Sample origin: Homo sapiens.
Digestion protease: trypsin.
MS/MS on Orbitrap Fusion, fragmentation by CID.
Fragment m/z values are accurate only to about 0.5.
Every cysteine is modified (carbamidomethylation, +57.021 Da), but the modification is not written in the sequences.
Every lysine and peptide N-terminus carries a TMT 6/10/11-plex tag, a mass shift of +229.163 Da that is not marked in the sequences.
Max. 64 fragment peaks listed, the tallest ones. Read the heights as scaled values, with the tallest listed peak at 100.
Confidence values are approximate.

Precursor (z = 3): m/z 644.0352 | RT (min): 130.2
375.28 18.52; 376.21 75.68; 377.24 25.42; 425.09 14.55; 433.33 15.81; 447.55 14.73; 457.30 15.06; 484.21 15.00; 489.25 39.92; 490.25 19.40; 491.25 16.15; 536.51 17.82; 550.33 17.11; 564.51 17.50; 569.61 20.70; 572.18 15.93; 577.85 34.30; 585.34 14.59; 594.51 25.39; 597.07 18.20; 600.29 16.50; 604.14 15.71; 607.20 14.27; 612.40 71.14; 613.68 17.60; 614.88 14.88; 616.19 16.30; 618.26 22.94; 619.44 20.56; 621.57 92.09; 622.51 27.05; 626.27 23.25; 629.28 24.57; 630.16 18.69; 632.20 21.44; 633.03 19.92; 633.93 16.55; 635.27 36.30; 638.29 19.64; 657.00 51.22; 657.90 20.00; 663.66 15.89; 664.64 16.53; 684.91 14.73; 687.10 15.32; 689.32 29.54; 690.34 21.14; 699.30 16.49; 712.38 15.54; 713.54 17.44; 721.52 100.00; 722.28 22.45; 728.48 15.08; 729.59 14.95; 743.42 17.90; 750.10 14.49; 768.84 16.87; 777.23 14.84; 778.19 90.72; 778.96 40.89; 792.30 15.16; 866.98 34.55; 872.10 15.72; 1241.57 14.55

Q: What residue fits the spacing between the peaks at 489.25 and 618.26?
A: Measured gap 129.01 versus residue mass 129.04: a match to glutamate (E).

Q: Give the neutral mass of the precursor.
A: By the relation M = (m/z − 1.00728) × 3, M is 1929.084 Da.

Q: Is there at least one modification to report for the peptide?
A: No modification to report.

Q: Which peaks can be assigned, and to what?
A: y1+ (376.21), y1+ isotope (377.24), y2+ (489.25), y8++ (594.51), y3-H2O+ (600.29), b9-H2O++ (612.40), y3+ (618.26), b9++ (621.57), parent-H2O+++ (638.29), b10++ (657.00), y4+ (689.32), b11-H2O++ (712.38), b11++ (721.52), b5+ (743.42), b12++ (778.19), b9+ (1241.57)

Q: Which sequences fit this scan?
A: ELEAAQEQLAELK
Est. probability: 0.99

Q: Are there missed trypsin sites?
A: Zero.

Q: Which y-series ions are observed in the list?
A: y1, y2, y3, y4 and y8.

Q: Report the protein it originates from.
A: GRIP and coiled-coil domain-containing protein 1 (GCC1, Q96CN9), residues 516 to 528.

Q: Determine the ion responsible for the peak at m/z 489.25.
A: The identity of the m/z 489.25 peak is y2+: the last 2 residues (LK), charge 1+.